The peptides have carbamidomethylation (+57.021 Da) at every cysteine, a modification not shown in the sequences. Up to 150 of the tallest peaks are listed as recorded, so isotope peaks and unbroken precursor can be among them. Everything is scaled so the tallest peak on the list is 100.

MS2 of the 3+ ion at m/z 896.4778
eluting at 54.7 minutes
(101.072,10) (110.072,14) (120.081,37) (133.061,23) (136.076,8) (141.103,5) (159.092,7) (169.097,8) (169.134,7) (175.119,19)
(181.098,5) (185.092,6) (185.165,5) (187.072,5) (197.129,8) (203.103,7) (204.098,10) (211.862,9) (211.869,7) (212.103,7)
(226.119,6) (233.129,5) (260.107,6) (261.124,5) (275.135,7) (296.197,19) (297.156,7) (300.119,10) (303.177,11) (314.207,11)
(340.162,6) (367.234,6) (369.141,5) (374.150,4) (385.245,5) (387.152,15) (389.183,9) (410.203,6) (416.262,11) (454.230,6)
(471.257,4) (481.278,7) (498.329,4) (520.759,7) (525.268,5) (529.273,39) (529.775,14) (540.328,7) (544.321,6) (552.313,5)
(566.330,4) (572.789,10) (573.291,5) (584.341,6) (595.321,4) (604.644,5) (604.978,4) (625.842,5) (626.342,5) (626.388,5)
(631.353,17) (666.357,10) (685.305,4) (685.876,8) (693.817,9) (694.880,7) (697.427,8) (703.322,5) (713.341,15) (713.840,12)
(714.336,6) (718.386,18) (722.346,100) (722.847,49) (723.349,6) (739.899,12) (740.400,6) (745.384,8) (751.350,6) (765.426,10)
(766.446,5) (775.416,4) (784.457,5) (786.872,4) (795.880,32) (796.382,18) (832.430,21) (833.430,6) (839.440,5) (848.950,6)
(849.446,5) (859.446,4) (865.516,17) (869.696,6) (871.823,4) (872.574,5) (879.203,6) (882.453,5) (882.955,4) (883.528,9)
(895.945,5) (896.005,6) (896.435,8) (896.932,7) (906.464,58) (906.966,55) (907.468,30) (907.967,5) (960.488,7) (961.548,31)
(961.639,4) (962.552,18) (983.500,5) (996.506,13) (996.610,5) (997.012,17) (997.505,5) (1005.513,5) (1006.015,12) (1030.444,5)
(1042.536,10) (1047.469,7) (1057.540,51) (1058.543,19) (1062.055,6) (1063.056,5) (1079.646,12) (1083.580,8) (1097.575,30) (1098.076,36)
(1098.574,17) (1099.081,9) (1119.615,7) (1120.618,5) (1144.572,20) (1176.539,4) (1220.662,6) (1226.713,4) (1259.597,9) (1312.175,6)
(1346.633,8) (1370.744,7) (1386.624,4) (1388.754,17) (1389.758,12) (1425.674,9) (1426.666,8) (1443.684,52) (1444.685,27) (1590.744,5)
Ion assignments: 175.119 -> y(1), 303.177 -> y(2), 416.262 -> y(3), 544.321 -> y(4), 631.353 -> y(5), 718.386 -> y(6), 832.430 -> y(7), 960.488 -> y(8), 1057.540 -> y(9), 529.273 -> y(9)²⁺, 1144.572 -> y(10), 572.789 -> y(10)²⁺, 1259.597 -> y(11), 1346.633 -> y(12), 1443.684 -> y(13), 722.346 -> y(13)²⁺, 1590.744 -> y(14), 795.880 -> y(14)²⁺, 314.207 -> b(3), 498.329 -> b(5), 626.388 -> b(6), 697.427 -> b(7), 784.457 -> b(8), 883.528 -> b(9), 996.610 -> b(10), 520.759 -> y(9)-NH3²⁺, 1425.674 -> y(13)-H2O, 713.341 -> y(13)-H2O²⁺, 786.872 -> y(14)-H2O²⁺, 296.197 -> b(3)-H2O, 766.446 -> b(8)-H2O, 865.516 -> b(9)-H2O, 1079.646 -> b(11)-H2O, 1226.713 -> b(12)-H2O, 185.092 -> PS internal, 226.119 -> PQ internal, 300.119 -> PSD internal, 340.162 -> PQN internal, 385.245 -> SLLA internal, 387.152 -> PSDS internal, 101.072 -> imm. Q, 120.081 -> imm. F, 529.775 -> y(9)²⁺ isotope, 573.291 -> y(10)²⁺ isotope, 713.840 -> y(13)-H2O²⁺ isotope, 714.336 -> y(13)-H2O²⁺ 2nd isotope, 722.847 -> y(13)²⁺ isotope, 723.349 -> y(13)²⁺ 2nd isotope, 796.382 -> y(14)²⁺ isotope, 833.430 -> y(7) isotope, 1058.543 -> y(9) isotope, 1426.666 -> y(13)-H2O isotope, 1444.685 -> y(13) isotope
Candidate sequences:
1) LSLLAQASVITFPSDSPQNSSQLQR [high, 98%]
Modified residues: none | Molecular formula: C116H191N33O40 | Theoretical neutral mass: 2686.3926 Da | Precursor error: +7.1 ppm | Explained intensity: 49% | Protein match: Probable helicase senataxin (SETX, Q7Z333) | Position in protein: 965-989 | Organism: Homo sapiens | Order not fixed by the main ion series: L1-L3, L4-A5

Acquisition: Material from Homo sapiens was analysed. The sample: strain: U2OS; material: cells; method: Q Exactive HF; fraction: F6. Proteolytic enzyme: trypsin. How were the ions fragmented? By HCD.